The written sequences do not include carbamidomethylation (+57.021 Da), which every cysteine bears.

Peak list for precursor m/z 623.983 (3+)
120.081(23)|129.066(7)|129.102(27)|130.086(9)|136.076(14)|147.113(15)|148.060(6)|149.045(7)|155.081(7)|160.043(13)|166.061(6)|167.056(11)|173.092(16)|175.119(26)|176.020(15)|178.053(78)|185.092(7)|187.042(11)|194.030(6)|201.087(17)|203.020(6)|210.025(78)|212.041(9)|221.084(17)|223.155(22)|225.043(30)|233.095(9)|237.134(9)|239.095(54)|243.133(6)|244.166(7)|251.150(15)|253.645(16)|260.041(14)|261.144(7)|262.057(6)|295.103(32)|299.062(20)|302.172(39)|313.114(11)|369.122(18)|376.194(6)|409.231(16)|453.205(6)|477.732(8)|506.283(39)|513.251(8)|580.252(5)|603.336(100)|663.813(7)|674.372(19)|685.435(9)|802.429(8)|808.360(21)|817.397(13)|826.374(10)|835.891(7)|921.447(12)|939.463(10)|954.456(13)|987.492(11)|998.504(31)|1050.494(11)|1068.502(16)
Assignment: EMLSHLDLEQAPPPHR - 99%
Backbone bonds with an ion: 8 of 15
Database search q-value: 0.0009
Observed mass: 1868.927 Da
Residues the ladder does not order: E1-D7, P14-H15
Fragment matches: 175.119 is y1; 409.231 is y3; 506.283 is y4; 253.645 is y4^2; 603.336 is y5; 302.172 is y5^2; 674.372 is y6; 802.429 is y7; 826.374 is b7; 939.463 is b8; 1068.502 is b9; 580.252 is b5-H2O; 808.360 is b7-H2O; 921.447 is b8-H2O; 1050.494 is b9-H2O; 233.095 is a2

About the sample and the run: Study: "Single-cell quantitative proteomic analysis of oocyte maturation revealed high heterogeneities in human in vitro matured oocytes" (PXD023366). Sampled organism(s): Homo sapiens. The sample: material: oocyte (single cell); time: metaphase II; treatment: in vivo maturation. The protease used was trypsin. How were the spectra acquired? On Q Exactive HF, using HCD.